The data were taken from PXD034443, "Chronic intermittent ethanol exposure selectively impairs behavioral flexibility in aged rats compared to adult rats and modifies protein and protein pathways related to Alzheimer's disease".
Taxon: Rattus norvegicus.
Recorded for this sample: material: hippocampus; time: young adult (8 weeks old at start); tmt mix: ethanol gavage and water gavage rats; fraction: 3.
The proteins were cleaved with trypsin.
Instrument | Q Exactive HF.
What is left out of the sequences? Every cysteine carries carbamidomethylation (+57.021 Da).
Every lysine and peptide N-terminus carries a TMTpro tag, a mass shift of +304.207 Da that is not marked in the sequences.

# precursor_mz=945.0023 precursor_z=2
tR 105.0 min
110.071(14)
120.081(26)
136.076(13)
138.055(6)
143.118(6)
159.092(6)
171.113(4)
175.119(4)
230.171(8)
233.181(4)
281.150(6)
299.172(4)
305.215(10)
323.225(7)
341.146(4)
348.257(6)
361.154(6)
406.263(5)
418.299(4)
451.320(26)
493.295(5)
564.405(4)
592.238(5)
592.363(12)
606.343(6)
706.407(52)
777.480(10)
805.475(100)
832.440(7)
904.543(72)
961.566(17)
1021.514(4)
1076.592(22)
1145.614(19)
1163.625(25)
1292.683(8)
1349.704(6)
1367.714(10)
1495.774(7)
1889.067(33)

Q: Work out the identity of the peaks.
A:
m/z 281.150: y2
m/z 406.263: b1
m/z 493.295: b2
m/z 592.363: b3
m/z 706.407: b4
m/z 805.475: b5
m/z 904.543: b6
m/z 961.566: b7
m/z 1076.592: b8
m/z 1163.625: b9
m/z 1367.714: b11
m/z 1495.774: b13
m/z 1145.614: b9-H2O
m/z 1292.683: b10-H2O
m/z 1349.704: b11-H2O
m/z 777.480: a5
m/z 143.118: internal GI-CO
m/z 171.113: internal GI
m/z 299.172: internal GAGI
m/z 120.081: immonium F
m/z 136.076: immonium Y
m/z 305.215: cleaved tag

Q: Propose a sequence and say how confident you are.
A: TSVNVVGDSFGAGIVY, 0.99

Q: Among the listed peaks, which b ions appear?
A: b1, b2, b3, b4, b5, b6, b7, b8, b9, b11 and b13.